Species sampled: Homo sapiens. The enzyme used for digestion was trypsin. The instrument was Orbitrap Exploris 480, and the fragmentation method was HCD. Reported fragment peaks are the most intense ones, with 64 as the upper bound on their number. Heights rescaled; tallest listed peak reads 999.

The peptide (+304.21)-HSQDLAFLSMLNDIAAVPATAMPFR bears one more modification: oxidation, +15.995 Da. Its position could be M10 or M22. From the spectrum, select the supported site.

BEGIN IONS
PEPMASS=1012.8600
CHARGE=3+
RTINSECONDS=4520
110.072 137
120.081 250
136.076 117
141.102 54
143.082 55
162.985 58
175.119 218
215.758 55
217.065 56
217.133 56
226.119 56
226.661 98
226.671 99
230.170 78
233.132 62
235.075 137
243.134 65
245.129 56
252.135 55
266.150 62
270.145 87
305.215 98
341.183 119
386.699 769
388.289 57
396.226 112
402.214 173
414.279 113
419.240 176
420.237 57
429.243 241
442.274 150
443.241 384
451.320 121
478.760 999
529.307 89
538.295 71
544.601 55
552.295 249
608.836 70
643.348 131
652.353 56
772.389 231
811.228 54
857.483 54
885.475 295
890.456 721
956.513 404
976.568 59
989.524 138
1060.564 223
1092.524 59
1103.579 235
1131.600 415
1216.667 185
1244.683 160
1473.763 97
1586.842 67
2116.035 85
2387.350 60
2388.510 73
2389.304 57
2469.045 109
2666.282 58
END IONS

It is on M10, making the peptide (+304.21)-HSQDLAFLSM(+15.99)LNDIAAVPATAMPFR. For y8 at 890.456, y10 at 1060.564 and y11 at 1131.600, M10 gives a match and placement on M22 gives none.

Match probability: 0.99
Explained peaks:
175.119 → y1 +R
419.240 → y3 +PF
890.456 → y8
989.524 → y9 +V
1060.564 → y10 +A
1131.600 → y11 +A
1244.683 → y12 +I
1473.763 → y14 +ND
1586.842 → y15 +L
442.274 → b1 +(+304.21)-H
529.307 → b2 +S
772.389 → b4 +QD
386.699 → b4++
885.475 → b5 +L
443.241 → b5++
956.513 → b6 +A
478.760 → b6++
1103.579 → b7 +F
552.295 → b7++
1216.667 → b8 +L
608.836 → b8++
652.353 → b9++ +S
402.214 → y3-NH3
643.348 → b9-H2O++
414.279 → a1
857.483 → a5
143.082 → int(AA)
217.065 → int(SM(+15.99)-H2O)
217.133 → int(PF-CO)
235.075 → int(SM(+15.99))
245.129 → int(PF)
252.135 → int(PAT-H2O)
270.145 → int(PAT)
341.183 → int(PATA)
110.072 → Imm-H
120.081 → Imm-F
305.215 → whole tag